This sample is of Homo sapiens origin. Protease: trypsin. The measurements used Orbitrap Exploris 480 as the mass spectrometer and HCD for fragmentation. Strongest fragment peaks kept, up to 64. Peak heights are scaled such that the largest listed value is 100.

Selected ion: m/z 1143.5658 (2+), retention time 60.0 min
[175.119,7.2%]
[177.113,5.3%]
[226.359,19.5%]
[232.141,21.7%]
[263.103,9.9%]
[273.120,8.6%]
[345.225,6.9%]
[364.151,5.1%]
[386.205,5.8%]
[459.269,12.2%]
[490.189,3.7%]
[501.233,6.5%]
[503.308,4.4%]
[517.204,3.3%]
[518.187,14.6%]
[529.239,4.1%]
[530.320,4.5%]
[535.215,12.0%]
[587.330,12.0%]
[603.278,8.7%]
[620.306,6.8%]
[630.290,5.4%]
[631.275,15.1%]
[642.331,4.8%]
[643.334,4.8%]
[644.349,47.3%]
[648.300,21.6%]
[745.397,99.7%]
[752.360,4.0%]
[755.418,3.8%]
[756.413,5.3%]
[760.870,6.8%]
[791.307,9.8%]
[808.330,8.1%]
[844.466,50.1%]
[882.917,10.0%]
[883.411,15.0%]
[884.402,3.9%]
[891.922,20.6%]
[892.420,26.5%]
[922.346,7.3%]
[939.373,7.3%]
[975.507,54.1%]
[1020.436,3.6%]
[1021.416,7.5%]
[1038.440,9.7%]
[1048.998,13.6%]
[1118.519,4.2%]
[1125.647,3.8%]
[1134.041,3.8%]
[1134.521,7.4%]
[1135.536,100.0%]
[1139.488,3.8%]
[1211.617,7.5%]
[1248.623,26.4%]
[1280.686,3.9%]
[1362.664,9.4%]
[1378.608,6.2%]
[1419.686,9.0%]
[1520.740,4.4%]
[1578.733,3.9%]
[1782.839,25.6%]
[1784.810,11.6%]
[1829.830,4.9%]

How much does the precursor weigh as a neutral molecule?
Using (m/z − 1.00728) × 2, the mass is 2285.117 Da.

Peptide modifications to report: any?
Yes, it bears carbamidomethylation on C11.

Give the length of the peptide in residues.
Number of residues: 21.

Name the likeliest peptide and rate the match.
{"DFIKFDTGNLC[Carbamidomethyl]MVTGGANLGR": 0.90}

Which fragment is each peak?
175.12 y1, 232.14 y2, 263.10 b2, 273.12 int(TGN), 345.23 y3, 364.15 int(FDT), 386.21 int(TGNL), 459.27 y4, 587.33 y6, 644.35 y7, 745.40 y8, 752.36 y15-17^2+, 760.87 y15^2+, 844.47 y9, 882.92 y17-18^2+, 883.41 y17-17^2+, 891.92 y17^2+, 892.42 y17^2+ isotope, 975.51 y10, 1118.52 y11-17, 1135.54 y11, 1248.62 y12, 1362.66 y13, 1419.69 y14, 1520.74 y15, 1782.84 y17

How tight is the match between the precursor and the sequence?
Theoretical m/z 1143.5539; mass error +10.4 ppm.

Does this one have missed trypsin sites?
Missed after K4; count 1.